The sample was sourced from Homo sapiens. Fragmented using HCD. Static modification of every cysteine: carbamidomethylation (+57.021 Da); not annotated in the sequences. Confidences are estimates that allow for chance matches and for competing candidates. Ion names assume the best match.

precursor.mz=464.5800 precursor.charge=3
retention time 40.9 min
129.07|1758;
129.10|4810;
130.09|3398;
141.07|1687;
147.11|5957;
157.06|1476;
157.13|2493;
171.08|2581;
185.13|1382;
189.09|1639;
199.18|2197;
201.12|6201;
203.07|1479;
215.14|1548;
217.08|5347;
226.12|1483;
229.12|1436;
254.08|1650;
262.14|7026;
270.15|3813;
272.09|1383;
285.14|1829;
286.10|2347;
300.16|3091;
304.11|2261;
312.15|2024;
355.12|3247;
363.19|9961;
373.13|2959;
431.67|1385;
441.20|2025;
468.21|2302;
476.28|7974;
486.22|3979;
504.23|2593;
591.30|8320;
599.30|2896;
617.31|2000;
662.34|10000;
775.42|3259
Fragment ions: {"147.11": "y1", "262.14": "y2", "363.19": "y3", "476.28": "y4", "591.30": "y5", "662.34": "y6", "775.42": "y7", "217.08": "b2", "304.11": "b3", "504.23": "b5", "617.31": "b6", "129.10": "y1-18", "130.09": "y1-17", "286.10": "b3-18", "373.13": "b4-18", "486.22": "b5-18", "599.30": "b6-18", "189.09": "a2", "157.13": "int. LA-28", "185.13": "int. LA", "201.12": "int. SL", "203.07": "int. DS", "215.14": "int. IT", "229.12": "int. DI", "300.16": "int. LAD"}
Plausible peptides: {"TDSSLLLADITDK": 0.99}
Modified residues: none; Elemental formula: C59H102N14O24; Calculated monoisotopic mass: 1390.7191 Da; Precursor error: -0.7 ppm; Matched intensity: 77%; Bond coverage: 10 of 12; Protein match: Guanine deaminase (GDA, Q9Y2T3); Taxon: Homo sapiens; Precursor neutral mass: 1390.718 Da; Stretches of unproven order: T1-D2, S4-L5